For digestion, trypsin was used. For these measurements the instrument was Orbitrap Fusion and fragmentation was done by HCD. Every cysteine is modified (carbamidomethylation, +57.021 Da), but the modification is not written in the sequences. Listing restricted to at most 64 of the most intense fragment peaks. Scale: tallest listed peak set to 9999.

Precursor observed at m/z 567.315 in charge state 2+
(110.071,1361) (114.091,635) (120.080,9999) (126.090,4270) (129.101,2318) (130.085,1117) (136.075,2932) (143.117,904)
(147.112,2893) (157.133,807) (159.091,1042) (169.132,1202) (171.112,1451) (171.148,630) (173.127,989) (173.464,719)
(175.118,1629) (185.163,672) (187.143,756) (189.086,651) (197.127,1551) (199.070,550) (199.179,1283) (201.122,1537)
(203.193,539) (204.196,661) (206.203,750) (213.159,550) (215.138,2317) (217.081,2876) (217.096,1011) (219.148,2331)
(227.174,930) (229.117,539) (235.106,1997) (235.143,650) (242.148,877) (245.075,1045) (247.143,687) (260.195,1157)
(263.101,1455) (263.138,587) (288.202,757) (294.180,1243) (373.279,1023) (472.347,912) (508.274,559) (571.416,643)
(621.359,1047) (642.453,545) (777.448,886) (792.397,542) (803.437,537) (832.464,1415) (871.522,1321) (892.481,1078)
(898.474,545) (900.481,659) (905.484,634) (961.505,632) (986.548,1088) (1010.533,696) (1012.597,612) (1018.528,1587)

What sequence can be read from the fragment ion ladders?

The precursor sits at m/z 567.315 with charge 2+, so the neutral mass is 1132.615 Da.

Starting from water plus a proton (19.018), the y series reads from the C-terminus:
y1 147.112: +128.094 = K
y2 260.195: +113.083 = L/I
y3 373.279: +113.084 = L/I
y4 472.347: +99.068 = V
y5 571.416: +99.069 = V
y6 642.453: +71.037 = A
y8 871.522: +229.069 = a mass that would fit D + N
y9 986.548: +115.026 = D
From the final y ion to the whole peptide (MH+): 147.07 = F

Result: FD[229.069 Da]AVVLLK, incomplete where a mass is shown. L = Leu or Ile.

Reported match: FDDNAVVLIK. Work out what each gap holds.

The gap of 229.069 is DN, calculated 229.070.
Total: 1132.613 Da calculated, 1132.615 Da from the precursor.

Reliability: confident
Annotation:
- 147.112: y1
- 260.195: y2
- 373.279: y3
- 472.347: y4
- 571.416: y5
- 642.453: y6
- 871.522: y8
- 986.548: y9
- 263.101: b2
- 129.101: y1-H2O
- 130.085: y1-NH3
- 235.106: a2
- 120.080: immonium F